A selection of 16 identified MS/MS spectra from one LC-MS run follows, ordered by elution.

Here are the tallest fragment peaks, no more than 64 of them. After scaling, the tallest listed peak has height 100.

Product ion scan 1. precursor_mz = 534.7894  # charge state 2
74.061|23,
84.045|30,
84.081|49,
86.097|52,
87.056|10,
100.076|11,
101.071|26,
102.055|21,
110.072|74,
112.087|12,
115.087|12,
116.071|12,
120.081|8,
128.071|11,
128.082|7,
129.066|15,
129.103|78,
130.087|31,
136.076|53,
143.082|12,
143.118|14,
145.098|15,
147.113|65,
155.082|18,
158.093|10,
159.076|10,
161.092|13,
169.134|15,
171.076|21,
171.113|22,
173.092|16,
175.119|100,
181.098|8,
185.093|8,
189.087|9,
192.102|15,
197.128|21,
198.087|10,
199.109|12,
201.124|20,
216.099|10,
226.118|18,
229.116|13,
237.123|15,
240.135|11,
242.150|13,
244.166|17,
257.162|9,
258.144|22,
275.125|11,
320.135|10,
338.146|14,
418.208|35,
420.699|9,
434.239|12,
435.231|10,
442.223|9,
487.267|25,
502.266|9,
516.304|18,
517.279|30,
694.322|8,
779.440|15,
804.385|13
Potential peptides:
1. TSTPIHSTPK | probable
Chemical formula: C46H77N13O16 | Monoisotopic mass: 1067.5611 Da | Species: Caenorhabditis elegans | Neutral mass: 1067.564 Da | Stretches of unproven order: T1-S2, P4-T8
Assignments:
74.061 → a1
84.081 → Imm-K-NH3
86.097 → Imm-L/I
110.072 → Imm-H
129.103 → y1-H2O
130.087 → y1-NH3
147.113 → y1
161.092 → a2
171.076 → b2-H2O
189.087 → b2
244.166 → y2
779.440 → y7

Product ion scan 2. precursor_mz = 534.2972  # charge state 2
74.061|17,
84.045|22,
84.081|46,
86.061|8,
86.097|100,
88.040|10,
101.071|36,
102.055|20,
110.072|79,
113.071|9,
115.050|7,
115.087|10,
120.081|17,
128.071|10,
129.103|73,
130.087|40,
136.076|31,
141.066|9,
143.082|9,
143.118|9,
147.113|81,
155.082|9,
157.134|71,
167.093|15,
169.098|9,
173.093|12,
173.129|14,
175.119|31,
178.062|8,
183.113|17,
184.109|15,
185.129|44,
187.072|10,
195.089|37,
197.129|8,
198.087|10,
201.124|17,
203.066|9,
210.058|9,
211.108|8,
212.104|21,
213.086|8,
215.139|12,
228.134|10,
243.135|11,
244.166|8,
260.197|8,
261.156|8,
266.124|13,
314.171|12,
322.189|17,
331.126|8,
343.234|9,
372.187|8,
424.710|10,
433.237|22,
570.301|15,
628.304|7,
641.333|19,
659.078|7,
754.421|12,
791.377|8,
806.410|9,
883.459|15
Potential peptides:
1. ALELAHTNAK | secure
Chemical formula: C46H78N14O15 | Monoisotopic mass: 1066.5771 Da | Species: Caenorhabditis elegans | Neutral mass: 1066.580 Da | Stretches of unproven order: A1-L2, T7-A9
Assignments:
74.061 → Imm-T
84.045 → Imm-E-H2O
84.081 → Imm-K-NH3
86.097 → Imm-L/I
102.055 → Imm-E
110.072 → Imm-H
129.103 → y1-H2O
130.087 → y1-NH3
147.113 → y1
157.134 → a2
185.129 → b2
201.124 → y2-NH3
215.139 → int. LE-CO
243.135 → int. LE
314.171 → b3
322.189 → int. LAH
433.237 → y4
570.301 → y5
641.333 → y6
754.421 → y7
883.459 → y8

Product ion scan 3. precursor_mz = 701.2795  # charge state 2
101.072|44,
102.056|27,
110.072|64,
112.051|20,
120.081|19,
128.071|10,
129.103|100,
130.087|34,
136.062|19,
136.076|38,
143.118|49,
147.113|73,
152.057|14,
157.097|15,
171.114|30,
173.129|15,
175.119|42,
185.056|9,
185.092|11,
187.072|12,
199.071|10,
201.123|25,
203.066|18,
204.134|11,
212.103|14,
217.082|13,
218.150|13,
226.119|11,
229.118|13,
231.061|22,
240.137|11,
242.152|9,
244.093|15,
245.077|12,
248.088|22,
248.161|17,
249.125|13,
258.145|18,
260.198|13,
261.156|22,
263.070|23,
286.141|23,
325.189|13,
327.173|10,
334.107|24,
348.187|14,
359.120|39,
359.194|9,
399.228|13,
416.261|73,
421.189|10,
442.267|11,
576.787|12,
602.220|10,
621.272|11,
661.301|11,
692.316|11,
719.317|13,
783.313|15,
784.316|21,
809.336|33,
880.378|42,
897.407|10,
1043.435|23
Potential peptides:
1. DDQYAGMDEETK | secure
Chemical formula: C56H84N14O26S | Monoisotopic mass: 1400.5402 Da | Species: Caenorhabditis elegans | Neutral mass: 1400.544 Da | Stretches of unproven order: G6-M7, D8-E10
Assignments:
101.072 → Imm-Q
102.056 → Imm-E
129.103 → y1-H2O
130.087 → y1-NH3
136.076 → Imm-Y
147.113 → y1
203.066 → a2
231.061 → b2
248.161 → y2
359.120 → b3
359.194 → y3-H2O
621.272 → y5
809.336 → y7
880.378 → y8
1043.435 → y9

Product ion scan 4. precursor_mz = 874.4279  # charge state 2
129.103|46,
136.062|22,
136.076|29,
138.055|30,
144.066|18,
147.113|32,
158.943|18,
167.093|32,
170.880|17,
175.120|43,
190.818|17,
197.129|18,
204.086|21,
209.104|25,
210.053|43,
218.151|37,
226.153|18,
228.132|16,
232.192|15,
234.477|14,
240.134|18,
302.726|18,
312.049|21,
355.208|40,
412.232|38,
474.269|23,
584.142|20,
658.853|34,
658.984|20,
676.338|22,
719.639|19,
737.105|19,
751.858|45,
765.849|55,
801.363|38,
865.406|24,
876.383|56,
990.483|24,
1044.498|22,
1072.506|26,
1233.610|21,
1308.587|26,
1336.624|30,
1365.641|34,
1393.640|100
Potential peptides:
1. GAAERDFEPVTYGHAK | probable
Chemical formula: C77H114N22O25 | Monoisotopic mass: 1746.8325 Da | Species: Caenorhabditis elegans | Neutral mass: 1746.841 Da | Stretches of unproven order: G1-E8, P9-V10, T11-Y12
Assignments:
129.103 → y1-H2O
136.076 → Imm-Y
147.113 → y1
197.129 → int. PV
209.104 → int. HA
218.151 → y2
355.208 → y3
412.232 → y4
676.338 → y6
765.849 → b14++
801.363 → b15++
865.406 → precursor-H2O++
876.383 → b8
1072.506 → b10
1336.624 → b12
1365.641 → a13
1393.640 → b13

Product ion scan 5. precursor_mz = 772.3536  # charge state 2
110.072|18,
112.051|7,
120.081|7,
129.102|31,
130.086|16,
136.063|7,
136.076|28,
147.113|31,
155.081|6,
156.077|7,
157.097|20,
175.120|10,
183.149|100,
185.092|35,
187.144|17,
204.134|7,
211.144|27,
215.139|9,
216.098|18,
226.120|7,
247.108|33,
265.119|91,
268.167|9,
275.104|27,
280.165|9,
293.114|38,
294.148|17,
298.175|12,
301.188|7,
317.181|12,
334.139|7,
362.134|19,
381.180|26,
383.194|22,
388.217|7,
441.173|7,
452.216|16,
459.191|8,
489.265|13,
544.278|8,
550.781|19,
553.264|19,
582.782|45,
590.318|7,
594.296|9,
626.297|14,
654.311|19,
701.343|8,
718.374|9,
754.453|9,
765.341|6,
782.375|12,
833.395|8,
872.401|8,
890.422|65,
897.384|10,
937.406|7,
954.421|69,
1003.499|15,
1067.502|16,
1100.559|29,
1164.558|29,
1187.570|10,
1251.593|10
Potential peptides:
1. EYSPIGDQTTASM(+15.99)K | secure
Chemical formula: C64H102N16O26S | Monoisotopic mass: 1542.6872 Da | Neutral mass: 1542.693 Da | Stretches of unproven order: E1-Y2, G6-D7
Assignments:
129.102 → y1-H2O
130.086 → y1-NH3
136.076 → Imm-Y
147.113 → y1
157.097 → int. SP-CO
183.149 → int. PI-CO
185.092 → int. SP
211.144 → int. PI
265.119 → a2
268.167 → int. PIG
275.104 → b2-H2O
280.165 → int. SPI-H2O
293.114 → b2
294.148 → y2
298.175 → int. SPI
317.181 → y3-CH4SO
362.134 → b3-H2O
381.180 → y3
383.194 → int. PIGD
388.217 → y4-CH4SO
452.216 → y4
459.191 → b4-H2O
489.265 → y5-CH4SO
550.781 → y11-CH4SO++
553.264 → y5
582.782 → y11++
590.318 → y6-CH4SO
594.296 → y12-CH4SO++
626.297 → y12++
654.311 → y6
718.374 → y7-CH4SO
765.341 → y7-NH3
782.375 → y7
833.395 → y8-CH4SO
890.422 → y9-CH4SO
954.421 → y9
1003.499 → y10-CH4SO
1067.502 → y10
1100.559 → y11-CH4SO
1164.558 → y11
1251.593 → y12

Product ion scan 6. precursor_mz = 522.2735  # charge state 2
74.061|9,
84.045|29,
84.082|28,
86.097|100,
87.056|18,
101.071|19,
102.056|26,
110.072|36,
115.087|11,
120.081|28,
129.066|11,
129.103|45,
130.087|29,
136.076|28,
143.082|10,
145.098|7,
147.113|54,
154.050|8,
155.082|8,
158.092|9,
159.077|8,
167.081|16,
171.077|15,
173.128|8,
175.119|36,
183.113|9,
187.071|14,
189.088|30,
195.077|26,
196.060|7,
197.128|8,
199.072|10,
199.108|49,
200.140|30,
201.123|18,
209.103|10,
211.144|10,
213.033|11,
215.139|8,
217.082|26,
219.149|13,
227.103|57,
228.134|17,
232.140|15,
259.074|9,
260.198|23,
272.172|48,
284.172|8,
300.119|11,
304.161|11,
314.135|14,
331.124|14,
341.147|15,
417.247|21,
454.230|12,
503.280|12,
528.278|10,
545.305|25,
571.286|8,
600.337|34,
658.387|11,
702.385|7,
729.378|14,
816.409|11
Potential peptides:
1. SENLPENLK | secure
Chemical formula: C44H74N12O17 | Monoisotopic mass: 1042.5295 Da | Species: Caenorhabditis elegans | Neutral mass: 1042.532 Da | Stretches of unproven order: S1-E2, E6-N7
Assignments:
84.045 → Imm-E-H2O
84.082 → Imm-K-NH3
86.097 → Imm-L/I
87.056 → Imm-N
102.056 → Imm-E
129.103 → y1-H2O
130.087 → y1-NH3
147.113 → y1
189.088 → a2
199.072 → b2-H2O
217.082 → b2
260.198 → y2
331.124 → b3
341.147 → int. PEN
454.230 → int. ENLP
503.280 → y4
600.337 → y5

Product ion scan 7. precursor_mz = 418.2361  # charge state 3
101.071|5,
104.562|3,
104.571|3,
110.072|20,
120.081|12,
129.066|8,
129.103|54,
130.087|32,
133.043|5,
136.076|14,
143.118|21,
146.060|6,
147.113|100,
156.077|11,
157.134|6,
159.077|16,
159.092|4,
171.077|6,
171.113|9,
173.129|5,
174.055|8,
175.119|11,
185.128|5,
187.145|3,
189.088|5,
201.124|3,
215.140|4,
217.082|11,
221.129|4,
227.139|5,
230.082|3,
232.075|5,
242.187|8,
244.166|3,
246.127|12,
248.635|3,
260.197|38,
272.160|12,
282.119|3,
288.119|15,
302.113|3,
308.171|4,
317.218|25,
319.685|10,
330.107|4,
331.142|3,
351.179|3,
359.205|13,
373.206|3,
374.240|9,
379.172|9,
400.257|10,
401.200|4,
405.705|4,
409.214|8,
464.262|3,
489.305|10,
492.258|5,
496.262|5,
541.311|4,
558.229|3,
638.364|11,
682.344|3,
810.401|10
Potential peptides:
1. TDALLTPGSHIK | secure
Chemical formula: C55H93N15O18 | Monoisotopic mass: 1251.6823 Da | Neutral mass: 1251.686 Da | Stretches of unproven order: T1-D2, L5-T6, G8-H10
Assignments:
110.072 → Imm-H
129.103 → y1-H2O
130.087 → y1-NH3
147.113 → y1
189.088 → a2
217.082 → b2
242.187 → y2-H2O
260.197 → y2
282.119 → int. GSH
288.119 → b3
319.685 → y6++
373.206 → a4
379.172 → int. PGSH
401.200 → b4
492.258 → int. PGSHI
541.311 → y5
638.364 → y6
Looks chimeric with: VAC(+57.02)IGAWHPSR [z=3] - b2 171.113, y1 175.119, b3 331.142, y3 359.205, y4 496.262, y5 682.344, y7 810.401

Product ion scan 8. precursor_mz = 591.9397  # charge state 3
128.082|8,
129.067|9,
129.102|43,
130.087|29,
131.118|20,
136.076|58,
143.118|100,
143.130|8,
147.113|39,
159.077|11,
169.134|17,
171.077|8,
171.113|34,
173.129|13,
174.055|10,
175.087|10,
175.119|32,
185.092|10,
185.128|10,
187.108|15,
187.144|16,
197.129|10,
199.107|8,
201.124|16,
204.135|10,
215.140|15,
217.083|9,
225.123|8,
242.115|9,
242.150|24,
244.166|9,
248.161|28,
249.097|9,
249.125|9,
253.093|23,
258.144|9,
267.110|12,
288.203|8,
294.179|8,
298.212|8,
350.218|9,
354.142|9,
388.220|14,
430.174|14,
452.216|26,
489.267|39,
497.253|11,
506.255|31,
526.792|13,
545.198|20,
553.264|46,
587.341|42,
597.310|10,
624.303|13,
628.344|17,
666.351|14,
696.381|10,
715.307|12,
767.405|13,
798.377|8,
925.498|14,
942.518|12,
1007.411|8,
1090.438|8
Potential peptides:
1. AVYEHDYETLTGM(+15.99)TK | secure
Chemical formula: C77H116N18O28S | Monoisotopic mass: 1772.7927 Da | Species: Caenorhabditis elegans | Neutral mass: 1772.797 Da | Stretches of unproven order: A1-V2, Y3-D6, Y7-E8, G12-M13
Assignments:
129.102 → y1-H2O
130.087 → y1-NH3
136.076 → Imm-Y
143.118 → a2
147.113 → y1
171.113 → b2
248.161 → y2
388.220 → y4-CH4SO
430.174 → int. YEH
452.216 → y4
489.267 → y5-CH4SO
545.198 → int. YEHD
553.264 → y5
666.351 → y6
715.307 → b6
767.405 → y7
1007.411 → b8
1090.438 → b9-H2O

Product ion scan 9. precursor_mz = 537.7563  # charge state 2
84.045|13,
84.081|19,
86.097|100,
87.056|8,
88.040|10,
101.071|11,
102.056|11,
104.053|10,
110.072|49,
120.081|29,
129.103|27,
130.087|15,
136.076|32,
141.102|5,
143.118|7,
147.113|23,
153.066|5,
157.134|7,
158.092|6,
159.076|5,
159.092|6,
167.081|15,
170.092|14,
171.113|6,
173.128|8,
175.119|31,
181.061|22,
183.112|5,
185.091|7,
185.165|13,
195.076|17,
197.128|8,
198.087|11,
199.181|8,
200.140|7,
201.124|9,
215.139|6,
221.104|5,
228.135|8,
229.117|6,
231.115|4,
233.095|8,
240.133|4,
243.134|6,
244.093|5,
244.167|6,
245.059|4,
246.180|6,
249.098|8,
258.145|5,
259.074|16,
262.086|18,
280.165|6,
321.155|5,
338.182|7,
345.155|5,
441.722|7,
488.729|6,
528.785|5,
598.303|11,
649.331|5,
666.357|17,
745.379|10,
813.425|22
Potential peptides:
1. NM(+15.99)FQSLYR | secure
Chemical formula: C47H71N13O14S | Monoisotopic mass: 1073.4964 Da | Species: Caenorhabditis elegans | Neutral mass: 1073.498 Da | Stretches of unproven order: N1-M2, Q4-L6
Assignments:
84.045 → Imm-Q-NH3
86.097 → Imm-L/I
87.056 → a1
101.071 → Imm-Q
104.053 → Imm-M
120.081 → Imm-F
136.076 → Imm-Y
158.092 → y1-NH3
175.119 → y1
198.087 → b2-CH4SO
245.059 → b2-NH3
262.086 → b2
321.155 → y2-NH3
338.182 → y2
345.155 → b3-CH4SO
649.331 → y5-NH3
666.357 → y5
813.425 → y6

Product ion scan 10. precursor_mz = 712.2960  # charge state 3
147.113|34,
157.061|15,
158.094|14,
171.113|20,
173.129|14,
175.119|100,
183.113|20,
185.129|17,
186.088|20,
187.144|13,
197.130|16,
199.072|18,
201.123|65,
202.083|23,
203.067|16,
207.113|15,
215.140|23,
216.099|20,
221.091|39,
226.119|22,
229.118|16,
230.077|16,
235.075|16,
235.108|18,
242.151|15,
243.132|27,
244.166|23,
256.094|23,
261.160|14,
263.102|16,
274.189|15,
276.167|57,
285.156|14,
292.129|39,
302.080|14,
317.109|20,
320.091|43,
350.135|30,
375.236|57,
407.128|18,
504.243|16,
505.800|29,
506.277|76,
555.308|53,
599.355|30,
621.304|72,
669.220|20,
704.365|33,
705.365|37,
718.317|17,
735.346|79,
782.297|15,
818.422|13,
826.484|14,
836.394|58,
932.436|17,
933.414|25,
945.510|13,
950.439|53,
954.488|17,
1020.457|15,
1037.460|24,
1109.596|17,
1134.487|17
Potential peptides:
1. GDM(+15.99)SFDISDNSNTNDMVTR | secure
Chemical formula: C83H131N25O37S2 | Monoisotopic mass: 2133.8579 Da | Species: Caenorhabditis elegans | Neutral mass: 2133.866 Da | Stretches of unproven order: G1-M3, F5-D6, S8-N10
Assignments:
158.094 → y1-NH3
173.129 → int. IS-CO
175.119 → y1
183.113 → int. IS-H2O
201.123 → int. IS
202.083 → int. NS
203.067 → int. SD
207.113 → int. SF-CO
216.099 → int. NT
229.118 → int. DI
230.077 → int. DN
235.075 → int. M(+15.99)S
235.108 → int. SF
256.094 → b3-CH4SO
263.102 → int. FD
276.167 → y2
302.080 → b3-H2O
317.109 → int. SDN
320.091 → b3
350.135 → int. SFD
375.236 → y3
407.128 → b4
506.277 → y4
621.304 → y5
669.220 → b6
718.317 → y6-NH3
735.346 → y6
782.297 → b7
836.394 → y7
932.436 → y8-H2O
933.414 → y8-NH3
950.439 → y8
1037.460 → y9
1134.487 → y10-NH3

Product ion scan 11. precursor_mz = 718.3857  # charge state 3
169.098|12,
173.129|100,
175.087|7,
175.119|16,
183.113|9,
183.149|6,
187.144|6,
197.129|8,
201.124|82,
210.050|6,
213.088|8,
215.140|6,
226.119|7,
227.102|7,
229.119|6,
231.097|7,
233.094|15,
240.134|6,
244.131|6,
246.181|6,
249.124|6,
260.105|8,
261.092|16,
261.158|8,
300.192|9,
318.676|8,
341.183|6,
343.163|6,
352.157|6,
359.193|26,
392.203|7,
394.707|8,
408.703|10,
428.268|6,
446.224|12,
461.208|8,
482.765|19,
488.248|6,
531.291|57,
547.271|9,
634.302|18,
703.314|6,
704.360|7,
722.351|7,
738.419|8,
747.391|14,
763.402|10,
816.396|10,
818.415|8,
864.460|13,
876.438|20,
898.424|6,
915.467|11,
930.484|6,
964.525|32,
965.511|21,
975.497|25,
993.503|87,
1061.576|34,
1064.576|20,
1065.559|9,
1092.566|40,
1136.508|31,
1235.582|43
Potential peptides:
1. (-17.03)-QVPARVETEVPPEHQNLVK | probable
Chemical formula: C95H153N27O30 | Monoisotopic mass: 2152.1277 Da | Species: Caenorhabditis elegans | Neutral mass: 2152.135 Da | Stretches of unproven order: Q1-E7, P12-E13, H14-L17, V18-K19
Assignments:
183.113 → a2
246.181 → y2
482.765 → y8++
488.248 → b9-H2O++
531.291 → y9++
703.314 → int. PPEHQN
738.419 → y6
763.402 → b7
864.460 → b8
964.525 → y8
965.511 → a9
975.497 → b9-H2O
993.503 → b9
1061.576 → y9
1064.576 → a10
1092.566 → b10

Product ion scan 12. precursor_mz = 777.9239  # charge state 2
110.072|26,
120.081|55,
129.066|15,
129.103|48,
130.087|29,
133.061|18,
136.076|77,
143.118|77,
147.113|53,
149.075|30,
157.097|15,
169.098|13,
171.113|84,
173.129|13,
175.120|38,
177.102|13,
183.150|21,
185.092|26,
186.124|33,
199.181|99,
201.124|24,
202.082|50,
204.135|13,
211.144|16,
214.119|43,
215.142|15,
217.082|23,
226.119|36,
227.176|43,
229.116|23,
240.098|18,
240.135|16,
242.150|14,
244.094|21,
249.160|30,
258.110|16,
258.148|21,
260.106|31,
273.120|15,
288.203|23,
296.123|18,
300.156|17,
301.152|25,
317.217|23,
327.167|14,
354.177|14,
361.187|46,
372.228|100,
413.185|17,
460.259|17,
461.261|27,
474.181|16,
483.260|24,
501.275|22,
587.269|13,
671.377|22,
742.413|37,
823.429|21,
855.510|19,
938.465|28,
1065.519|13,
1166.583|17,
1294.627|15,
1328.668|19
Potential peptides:
1. LITDQEIAAVEPQK | secure
Chemical formula: C68H115N17O24 | Monoisotopic mass: 1553.8301 Da | Neutral mass: 1553.833 Da | Stretches of unproven order: T3-E6, A9-V10, P12-Q13
Assignments:
129.103 → y1-H2O
130.087 → y1-NH3
147.113 → y1
199.181 → a2
227.176 → b2
242.150 → int. AAV
258.148 → y2-NH3
300.156 → int. AVE
372.228 → y3
483.260 → y4-H2O
501.275 → y4
671.377 → y6
742.413 → y7
855.510 → y8
938.465 → b9-NH3
1166.583 → b11-NH3
1328.668 → y12

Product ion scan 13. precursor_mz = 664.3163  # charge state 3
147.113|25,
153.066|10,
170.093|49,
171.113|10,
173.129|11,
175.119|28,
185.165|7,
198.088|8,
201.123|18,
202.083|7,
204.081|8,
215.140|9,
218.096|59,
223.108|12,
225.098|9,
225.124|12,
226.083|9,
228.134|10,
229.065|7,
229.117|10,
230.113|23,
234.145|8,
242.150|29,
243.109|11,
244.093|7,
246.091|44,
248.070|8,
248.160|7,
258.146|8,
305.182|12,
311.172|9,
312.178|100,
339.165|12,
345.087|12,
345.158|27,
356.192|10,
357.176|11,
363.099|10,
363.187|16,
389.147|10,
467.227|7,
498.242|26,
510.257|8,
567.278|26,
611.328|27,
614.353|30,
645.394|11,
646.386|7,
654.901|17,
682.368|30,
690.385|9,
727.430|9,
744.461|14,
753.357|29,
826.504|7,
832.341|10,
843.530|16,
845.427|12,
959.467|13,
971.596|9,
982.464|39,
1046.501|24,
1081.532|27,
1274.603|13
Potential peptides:
1. LQDSC(+57.02)IDLSNYAIADHR | secure
Chemical formula: C83H131N25O30S | Monoisotopic mass: 1989.9214 Da | Species: Caenorhabditis elegans | Neutral mass: 1989.927 Da | Stretches of unproven order: L1-Q2, S4-I6, A14-D15
Assignments:
175.119 → y1
225.124 → b2-NH3
242.150 → b2
312.178 → y2
339.165 → b3-H2O
345.087 → int. DSC(+57.02)-H2O
357.176 → b3
363.099 → int. DSC(+57.02)
389.147 → int. C(+57.02)ID
498.242 → y4
611.328 → y5
682.368 → y6
832.341 → b7
845.427 → y7
959.467 → y8
1046.501 → y9
1274.603 → y11
Looks chimeric with: QNLQVVVQIASK [z=2] - y1 147.113, y2 234.145, b2 243.109, y3 305.182, b3 356.192, y6 645.394, y7 744.461, y8 843.530

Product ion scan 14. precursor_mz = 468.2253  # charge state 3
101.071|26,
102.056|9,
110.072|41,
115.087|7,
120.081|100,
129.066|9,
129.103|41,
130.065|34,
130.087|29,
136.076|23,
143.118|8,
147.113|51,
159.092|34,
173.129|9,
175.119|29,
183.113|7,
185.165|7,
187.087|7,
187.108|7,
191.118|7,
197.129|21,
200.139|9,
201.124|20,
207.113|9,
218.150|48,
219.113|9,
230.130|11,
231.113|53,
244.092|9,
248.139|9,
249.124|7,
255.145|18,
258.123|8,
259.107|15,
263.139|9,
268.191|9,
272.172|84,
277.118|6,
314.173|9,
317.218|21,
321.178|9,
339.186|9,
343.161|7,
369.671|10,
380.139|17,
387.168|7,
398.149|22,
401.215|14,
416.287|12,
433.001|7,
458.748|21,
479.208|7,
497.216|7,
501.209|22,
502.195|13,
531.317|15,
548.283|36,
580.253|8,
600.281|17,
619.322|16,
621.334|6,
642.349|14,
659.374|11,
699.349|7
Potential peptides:
1. EMHVTWAFEPR | secure
Chemical formula: C64H91N17O17S | Monoisotopic mass: 1401.6500 Da | Species: Caenorhabditis elegans | Neutral mass: 1401.654 Da | Stretches of unproven order: E1-H3, T5-W6
Assignments:
102.056 → a1
110.072 → Imm-H
120.081 → Imm-F
159.092 → Imm-W
175.119 → y1
255.145 → y2-NH3
272.172 → y2
380.139 → b3-H2O
398.149 → b3
401.215 → y3
479.208 → b4-H2O
497.216 → b4
548.283 → y4
580.253 → b5-H2O
619.322 → y5

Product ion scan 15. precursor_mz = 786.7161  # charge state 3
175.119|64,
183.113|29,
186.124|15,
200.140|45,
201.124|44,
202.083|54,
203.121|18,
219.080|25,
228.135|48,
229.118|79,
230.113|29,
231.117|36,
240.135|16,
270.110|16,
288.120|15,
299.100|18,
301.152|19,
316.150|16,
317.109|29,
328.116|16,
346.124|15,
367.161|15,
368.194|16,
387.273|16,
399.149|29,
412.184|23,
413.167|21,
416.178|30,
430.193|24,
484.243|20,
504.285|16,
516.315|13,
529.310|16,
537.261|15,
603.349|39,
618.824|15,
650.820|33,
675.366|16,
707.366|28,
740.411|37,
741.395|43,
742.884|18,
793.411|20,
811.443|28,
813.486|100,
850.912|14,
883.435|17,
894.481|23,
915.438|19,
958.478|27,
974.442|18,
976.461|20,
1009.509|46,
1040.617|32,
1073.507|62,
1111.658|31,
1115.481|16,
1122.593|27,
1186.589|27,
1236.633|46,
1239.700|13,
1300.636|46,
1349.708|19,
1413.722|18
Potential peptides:
1. IDSNVEDTALNIDM(+15.99)AHSELVR | secure
Chemical formula: C97H160N28O38S | Monoisotopic mass: 2357.1169 Da | Species: Caenorhabditis elegans | Neutral mass: 2357.126 Da | Stretches of unproven order: I1-D2, L19-V20
Assignments:
175.119 → y1
200.140 → int. LN-CO
201.124 → a2
202.083 → int. SN
219.080 → int. M(+15.99)A
228.135 → int. LN
229.118 → b2
270.110 → int. DTA-H2O
288.120 → int. DTA
299.100 → int. DSN-H2O
301.152 → int. SNV
316.150 → b3
317.109 → int. DSN
328.116 → int. EDT-H2O
346.124 → int. EDT
387.273 → y3
412.184 → b4-H2O
413.167 → b4-NH3
416.178 → int. DSNV
430.193 → b4
516.315 → y4
537.261 → y9++
603.349 → y5
618.824 → y11-CH4SO++
650.820 → y11++
675.366 → y12-CH4SO++
707.366 → y12++
740.411 → y6
742.884 → y13++
793.411 → y14++
811.443 → y7
850.912 → y15++
894.481 → y8-CH4SO
915.438 → y16++
958.478 → y8
1009.509 → y9-CH4SO
1073.507 → y9
1122.593 → y10-CH4SO
1186.589 → y10
1236.633 → y11-CH4SO
1300.636 → y11
1413.722 → y12

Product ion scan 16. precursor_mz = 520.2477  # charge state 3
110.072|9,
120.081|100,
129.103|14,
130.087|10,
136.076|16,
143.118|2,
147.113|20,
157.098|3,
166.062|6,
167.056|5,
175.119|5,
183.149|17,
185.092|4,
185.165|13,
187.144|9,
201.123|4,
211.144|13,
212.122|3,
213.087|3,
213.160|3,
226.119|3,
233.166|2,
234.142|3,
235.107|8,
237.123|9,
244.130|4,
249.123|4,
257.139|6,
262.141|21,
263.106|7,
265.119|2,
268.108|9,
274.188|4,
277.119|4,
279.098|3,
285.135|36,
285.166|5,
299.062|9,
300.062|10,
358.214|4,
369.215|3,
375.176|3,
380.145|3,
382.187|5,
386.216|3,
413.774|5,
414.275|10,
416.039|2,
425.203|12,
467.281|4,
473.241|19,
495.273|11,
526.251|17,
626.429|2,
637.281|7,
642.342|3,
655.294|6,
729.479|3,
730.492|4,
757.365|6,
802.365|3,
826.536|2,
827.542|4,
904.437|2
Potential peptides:
1. FHPIFDFETYDK | secure
Chemical formula: C76H99N15O21 | Monoisotopic mass: 1557.7140 Da | Species: Caenorhabditis elegans | Neutral mass: 1557.721 Da | Stretches of unproven order: F1-H2
Assignments:
110.072 → Imm-H
120.081 → Imm-F
129.103 → y1-H2O
130.087 → y1-NH3
136.076 → Imm-Y
147.113 → y1
183.149 → int. PI-CO
211.144 → int. PI
237.123 → int. TY-CO
244.130 → y2-H2O
249.123 → int. FE-CO
257.139 → a2
262.141 → y2
265.119 → int. TY
277.119 → int. FE
279.098 → int. YD
285.135 → b2
358.214 → int. PIF
380.145 → int. TYD
382.187 → b3
425.203 → y3
467.281 → a4
473.241 → int. PIFD
495.273 → b4
526.251 → y4
637.281 → y5-H2O
642.342 → b5
655.294 → y5
757.365 → b6
802.365 → y6
904.437 → b7

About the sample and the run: Organisms in this study: Caenorhabditis elegans and Homo sapiens. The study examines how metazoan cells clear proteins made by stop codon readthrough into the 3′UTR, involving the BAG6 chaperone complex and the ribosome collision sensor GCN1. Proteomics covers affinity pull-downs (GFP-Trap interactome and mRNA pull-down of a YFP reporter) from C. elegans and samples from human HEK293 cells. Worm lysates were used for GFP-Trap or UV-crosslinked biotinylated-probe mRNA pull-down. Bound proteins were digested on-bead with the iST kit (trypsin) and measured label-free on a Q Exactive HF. The peptides result from digestion with trypsin. Spectra were recorded on Q Exactive HF using HCD fragmentation.